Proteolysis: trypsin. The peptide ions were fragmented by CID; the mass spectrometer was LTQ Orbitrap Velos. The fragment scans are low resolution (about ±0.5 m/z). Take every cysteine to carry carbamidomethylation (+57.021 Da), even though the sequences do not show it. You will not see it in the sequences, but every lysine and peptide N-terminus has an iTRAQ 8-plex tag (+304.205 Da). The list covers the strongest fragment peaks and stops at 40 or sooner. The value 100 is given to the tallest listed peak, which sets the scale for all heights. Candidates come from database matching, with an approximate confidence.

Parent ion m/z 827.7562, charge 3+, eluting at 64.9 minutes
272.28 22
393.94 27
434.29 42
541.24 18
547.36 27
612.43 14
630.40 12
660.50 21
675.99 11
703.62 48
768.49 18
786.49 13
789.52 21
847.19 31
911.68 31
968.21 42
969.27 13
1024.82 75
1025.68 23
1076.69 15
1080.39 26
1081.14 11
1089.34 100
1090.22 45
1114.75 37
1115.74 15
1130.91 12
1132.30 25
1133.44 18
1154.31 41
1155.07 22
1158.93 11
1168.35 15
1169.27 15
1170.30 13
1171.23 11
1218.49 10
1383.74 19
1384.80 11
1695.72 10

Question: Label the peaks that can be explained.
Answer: y5 630.40; y6 +R 786.49; y6++ 393.94; y12++ 703.62; y15++ +SAE 847.19; y16++ +E 911.68; y17++ +I 968.21; y18++ +L 1024.82; b1 +E 434.29; b2 +L 547.36; b3 +I 660.50; b4 +E 789.52; b7 +SAE 1076.69; b13 1695.72; b18++ 1154.31; y5-H2O 612.43

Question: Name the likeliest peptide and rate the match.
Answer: ELIESAEGICSSDRLVQDR [almost certain, 99%]

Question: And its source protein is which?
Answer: Ring finger protein 213 (Rnf213, A0A8I6AKP6, Rattus norvegicus), residues 2880 to 2898; the same sequence is also encoded elsewhere (other genes: 1).